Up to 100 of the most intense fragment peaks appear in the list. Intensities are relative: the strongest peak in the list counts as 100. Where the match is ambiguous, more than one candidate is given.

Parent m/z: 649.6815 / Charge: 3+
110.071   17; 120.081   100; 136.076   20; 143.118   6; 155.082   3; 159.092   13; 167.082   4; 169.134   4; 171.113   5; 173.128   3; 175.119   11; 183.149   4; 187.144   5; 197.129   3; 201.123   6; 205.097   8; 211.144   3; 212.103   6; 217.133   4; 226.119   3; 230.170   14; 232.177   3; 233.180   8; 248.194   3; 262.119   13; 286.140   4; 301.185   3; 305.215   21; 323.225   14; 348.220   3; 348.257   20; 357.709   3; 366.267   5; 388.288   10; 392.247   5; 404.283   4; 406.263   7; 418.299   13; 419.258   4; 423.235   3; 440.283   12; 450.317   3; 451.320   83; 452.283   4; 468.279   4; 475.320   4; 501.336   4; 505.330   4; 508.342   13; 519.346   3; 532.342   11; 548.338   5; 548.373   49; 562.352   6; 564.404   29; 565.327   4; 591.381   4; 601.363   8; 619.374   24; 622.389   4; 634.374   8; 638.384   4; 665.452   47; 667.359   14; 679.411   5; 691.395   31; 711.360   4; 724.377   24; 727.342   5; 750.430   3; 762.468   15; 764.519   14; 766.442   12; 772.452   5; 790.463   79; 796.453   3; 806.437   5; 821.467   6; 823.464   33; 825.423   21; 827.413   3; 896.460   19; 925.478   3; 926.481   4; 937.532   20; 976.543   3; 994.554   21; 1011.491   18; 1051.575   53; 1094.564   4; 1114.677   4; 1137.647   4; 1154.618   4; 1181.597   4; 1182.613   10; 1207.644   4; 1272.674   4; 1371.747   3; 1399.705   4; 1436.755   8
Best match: [TMTpro]-LNSFGLDATGPFFTR (prob. 0.99)
Modified residues: a TMTpro tag on the N-terminus | Formula: C84[13C]7H136N20[15N]2O25 | Precursor error: +0.2 ppm | Intensity explained: 33% | Precursor neutral mass: 1946.023 Da | Order not shown by the fragments: P11-F12, F13-T14
Annotation: 120.081 -> immonium F; 175.119 -> y(1); 286.140 -> int(GLD); 305.215 -> tag ion; 418.299 -> b(1); 423.235 -> y(3); 532.342 -> b(2); 591.381 -> a(3); 601.363 -> b(3)-H2O; 619.374 -> b(3); 667.359 -> y(5); 724.377 -> y(6); 766.442 -> b(4); 806.437 -> b(5)-NH3; 823.464 -> b(5); 825.423 -> y(7); 896.460 -> y(8); 1011.491 -> y(9); 1051.575 -> b(7); 1181.597 -> y(11)

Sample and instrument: The sample under study is from Rattus norvegicus. Experimental condition: material: hippocampus; time: aged (70 weeks old at start); tmt mix: ethanol gavage and water gavage rats; fraction: 5. The proteins were cleaved with trypsin. Instrument for these spectra: Q Exactive HF.